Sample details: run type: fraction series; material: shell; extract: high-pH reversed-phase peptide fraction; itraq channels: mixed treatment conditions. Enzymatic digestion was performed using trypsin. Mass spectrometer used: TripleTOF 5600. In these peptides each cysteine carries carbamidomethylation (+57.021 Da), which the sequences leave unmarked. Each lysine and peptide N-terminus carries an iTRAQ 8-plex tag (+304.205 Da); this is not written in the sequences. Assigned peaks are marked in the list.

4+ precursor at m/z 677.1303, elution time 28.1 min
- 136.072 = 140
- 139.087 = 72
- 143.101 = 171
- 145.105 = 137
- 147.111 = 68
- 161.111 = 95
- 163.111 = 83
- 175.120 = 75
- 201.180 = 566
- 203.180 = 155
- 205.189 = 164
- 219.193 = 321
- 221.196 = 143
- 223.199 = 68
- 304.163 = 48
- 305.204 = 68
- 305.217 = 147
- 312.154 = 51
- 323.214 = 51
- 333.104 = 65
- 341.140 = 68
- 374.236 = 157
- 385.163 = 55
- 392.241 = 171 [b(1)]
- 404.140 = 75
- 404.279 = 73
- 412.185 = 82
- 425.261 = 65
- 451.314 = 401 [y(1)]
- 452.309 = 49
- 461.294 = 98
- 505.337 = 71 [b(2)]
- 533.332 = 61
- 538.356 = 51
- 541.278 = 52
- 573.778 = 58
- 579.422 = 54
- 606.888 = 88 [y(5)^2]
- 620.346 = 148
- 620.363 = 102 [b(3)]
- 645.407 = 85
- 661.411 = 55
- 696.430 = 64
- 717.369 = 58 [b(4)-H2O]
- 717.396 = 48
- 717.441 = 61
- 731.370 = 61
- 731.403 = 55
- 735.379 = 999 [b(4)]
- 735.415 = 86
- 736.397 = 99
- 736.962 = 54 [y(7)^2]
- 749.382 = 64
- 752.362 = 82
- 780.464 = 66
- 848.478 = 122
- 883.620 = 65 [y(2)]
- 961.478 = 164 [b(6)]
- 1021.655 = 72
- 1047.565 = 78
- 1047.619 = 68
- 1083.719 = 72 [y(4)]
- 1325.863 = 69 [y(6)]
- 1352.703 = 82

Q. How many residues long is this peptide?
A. 16 residues in total.

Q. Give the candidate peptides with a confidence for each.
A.
1. SLDDPENASFLESIKK, probability 99%

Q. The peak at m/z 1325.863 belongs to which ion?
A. You are looking at y(6) at m/z 1325.863, which corresponds to the last 6 residues (LESIKK), charge 1+.

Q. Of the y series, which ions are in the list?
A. y1, y2, y4, y5, y6 and y7.